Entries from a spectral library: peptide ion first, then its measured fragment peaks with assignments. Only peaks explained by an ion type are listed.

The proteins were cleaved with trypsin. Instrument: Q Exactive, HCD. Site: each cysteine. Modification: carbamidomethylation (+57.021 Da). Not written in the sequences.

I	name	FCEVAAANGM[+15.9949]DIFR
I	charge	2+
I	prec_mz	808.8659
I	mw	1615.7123
m/z | Intensity (%) | annotation
---: | ---: | ---:
102.056 | 12 | E immonium
120.081 | 83 | F immonium
175.120 | 41 | y(1)
186.088 | 21 | internal AN
280.113 | 21 | a(2)
290.082 | 34 | internal CE
308.107 | 92 | b(2)
389.150 | 31 | internal CEV
435.271 | 12 | y(3)
437.149 | 100 | b(3)
536.219 | 33 | b(4)
754.353 | 22 | y(6)
804.396 | 23 | y(7)-64
868.394 | 44 | y(7)
875.438 | 34 | y(8)-64
939.438 | 56 | y(8)
946.472 | 49 | y(9)-64
1010.473 | 73 | y(9)
1017.514 | 84 | y(10)-64
1081.515 | 97 | y(10)
1116.582 | 30 | y(11)-64
1180.585 | 41 | y(11)
1309.620 | 32 | y(12)
END
Est. probability: 99%

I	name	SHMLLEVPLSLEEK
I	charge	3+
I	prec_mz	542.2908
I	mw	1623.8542
m/z | Intensity (%) | annotation
---: | ---: | ---:
102.056 | 18 | E immonium
110.072 | 21 | H immonium
129.102 | 15 | y(1)-18
130.086 | 10 | y(1)-17
147.113 | 19 | y(1)
173.129 | 11 | internal LS-28
183.149 | 41 | internal PL-28
201.123 | 12 | internal LS
211.145 | 17 | internal PL
225.099 | 25 | b(2)
258.145 | 16 | y(2)-18
276.156 | 17 | y(2)
330.167 | 35 | internal SLE
356.139 | 46 | b(3)
408.230 | 59 | y(7)^2+
469.224 | 41 | b(4)
540.302 | 13 | internal PLSLE
582.308 | 33 | b(5)
605.315 | 62 | y(5)
711.350 | 80 | b(6)
718.402 | 38 | y(6)
810.424 | 17 | b(7)
815.453 | 100 | y(7)
END
Est. probability: 99%